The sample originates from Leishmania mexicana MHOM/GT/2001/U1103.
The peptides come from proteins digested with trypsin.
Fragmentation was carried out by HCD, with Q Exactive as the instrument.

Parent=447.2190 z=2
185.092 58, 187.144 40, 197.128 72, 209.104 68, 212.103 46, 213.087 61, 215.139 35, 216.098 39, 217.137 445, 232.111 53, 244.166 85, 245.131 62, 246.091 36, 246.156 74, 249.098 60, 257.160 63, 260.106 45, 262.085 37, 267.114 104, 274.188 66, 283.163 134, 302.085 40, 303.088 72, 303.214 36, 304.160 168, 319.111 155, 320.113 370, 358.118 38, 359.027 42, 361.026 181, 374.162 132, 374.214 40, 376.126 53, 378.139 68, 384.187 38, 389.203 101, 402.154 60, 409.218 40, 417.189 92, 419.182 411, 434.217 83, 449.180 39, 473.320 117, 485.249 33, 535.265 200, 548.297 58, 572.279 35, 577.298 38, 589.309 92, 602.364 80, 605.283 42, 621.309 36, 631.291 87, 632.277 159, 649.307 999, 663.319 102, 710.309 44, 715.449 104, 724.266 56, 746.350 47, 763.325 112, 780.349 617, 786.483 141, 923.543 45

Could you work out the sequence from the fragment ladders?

In neutral form, the 2+ precursor at m/z 447.2190 has a mass of 892.423 Da.

The y-ion series, read from the C-terminus, with a start of 19.018 (water plus a proton):
y2 274.188: +255.170 = a gap that could be R + V
y3 434.217: +160.029 = C(+57.02)
y4 535.265: +101.048 = T
y5 649.307: +114.042 = N
y6 780.349: +131.042 = M
From the final y ion to the full peptide (MH+): 113.08 = L/I

So far the sequence reads LMNTC[+57.0215][255.170 Da], with masses in place of the unread parts. L is written for L/I.

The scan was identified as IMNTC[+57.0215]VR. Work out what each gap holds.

VR weighs 255.170, for the gap of 255.170.
The peptide's calculated mass is 892.426 Da.

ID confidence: firm, 99%
Peak annotations: 216.098 -> int(NT), 217.137 -> a2, 232.111 -> int(C[+57.0215]V-CO), 245.131 -> b2, 246.091 -> int(MN), 257.160 -> y2-NH3, 260.106 -> int(C[+57.0215]V), 262.085 -> int(TC[+57.0215]), 274.188 -> y2, 358.118 -> int(NTC[+57.0215]-H2O), 376.126 -> int(NTC[+57.0215]), 417.189 -> y3-NH3, 434.217 -> y3, 535.265 -> y4, 632.277 -> y5-NH3, 649.307 -> y5, 763.325 -> y6-NH3, 780.349 -> y6